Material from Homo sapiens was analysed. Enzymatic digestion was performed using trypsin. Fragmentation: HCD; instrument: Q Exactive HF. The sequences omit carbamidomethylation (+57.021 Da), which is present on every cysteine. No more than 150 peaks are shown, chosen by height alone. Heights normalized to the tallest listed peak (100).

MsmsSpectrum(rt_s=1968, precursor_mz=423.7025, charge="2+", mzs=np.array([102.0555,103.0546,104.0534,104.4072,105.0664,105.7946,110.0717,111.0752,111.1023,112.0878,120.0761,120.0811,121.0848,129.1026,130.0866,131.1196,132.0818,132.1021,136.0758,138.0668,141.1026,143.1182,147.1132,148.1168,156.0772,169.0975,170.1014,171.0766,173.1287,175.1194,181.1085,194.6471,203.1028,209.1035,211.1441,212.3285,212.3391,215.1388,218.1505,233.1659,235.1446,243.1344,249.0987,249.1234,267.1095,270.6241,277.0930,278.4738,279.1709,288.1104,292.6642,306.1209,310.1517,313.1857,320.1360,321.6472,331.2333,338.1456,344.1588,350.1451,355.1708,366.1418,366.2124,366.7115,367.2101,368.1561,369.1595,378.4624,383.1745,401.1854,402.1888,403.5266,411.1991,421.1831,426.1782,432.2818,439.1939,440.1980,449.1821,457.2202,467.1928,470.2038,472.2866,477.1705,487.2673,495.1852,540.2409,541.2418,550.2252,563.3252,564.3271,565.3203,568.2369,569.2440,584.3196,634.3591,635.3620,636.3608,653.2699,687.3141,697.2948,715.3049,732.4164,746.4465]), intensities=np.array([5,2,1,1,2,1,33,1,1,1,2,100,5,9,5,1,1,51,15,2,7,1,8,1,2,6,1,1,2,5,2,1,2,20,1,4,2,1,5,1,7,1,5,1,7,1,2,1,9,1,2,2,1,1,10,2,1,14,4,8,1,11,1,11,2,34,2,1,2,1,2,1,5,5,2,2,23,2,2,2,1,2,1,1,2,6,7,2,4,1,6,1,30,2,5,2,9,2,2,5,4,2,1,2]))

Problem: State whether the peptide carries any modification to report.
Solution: No, there is none to report.

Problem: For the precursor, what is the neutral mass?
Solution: That works out to 845.390 Da: (m/z − 1.00728) × 2.

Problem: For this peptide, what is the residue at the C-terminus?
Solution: Leucine or isoleucine (L/I).

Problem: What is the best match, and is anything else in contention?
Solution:
1) TEHAEFL, 0.85

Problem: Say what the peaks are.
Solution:
132.1021 → y1 +L
279.1709 → y2 +F
368.1561 → b3 +TEH
439.1939 → b4 +A
568.2369 → b5 +E
715.3049 → b6 +F
350.1451 → b3-H2O
421.1831 → b4-H2O
550.2252 → b5-H2O
697.2948 → b6-H2O
203.1028 → a2
411.1991 → a4
540.2409 → a5
687.3141 → a6
181.1085 → int HA-CO
209.1035 → int HA
249.0987 → int EH-H2O
267.1095 → int EH
320.1360 → int EHA-H2O
338.1456 → int EHA
102.0555 → imm. E
110.0717 → imm. H
120.0811 → imm. F
111.0752 → imm. H iso1
121.0848 → imm. F iso1
369.1595 → b3 iso1
440.1980 → b4 iso1
541.2418 → a5 iso1
569.2440 → b5 iso1

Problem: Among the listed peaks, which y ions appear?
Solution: y1 and y2.

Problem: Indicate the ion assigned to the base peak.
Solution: The m/z 120.0811 peak is imm. F, meaning the immonium ion of phenylalanine.

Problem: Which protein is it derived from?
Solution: Dynamin-2 (DNM2, P50570), residues 78 to 84.

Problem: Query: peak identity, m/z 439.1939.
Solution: The ion b4 gives the peak at m/z 439.1939; it corresponds to the first 4 residues (TEHA), charge 1+.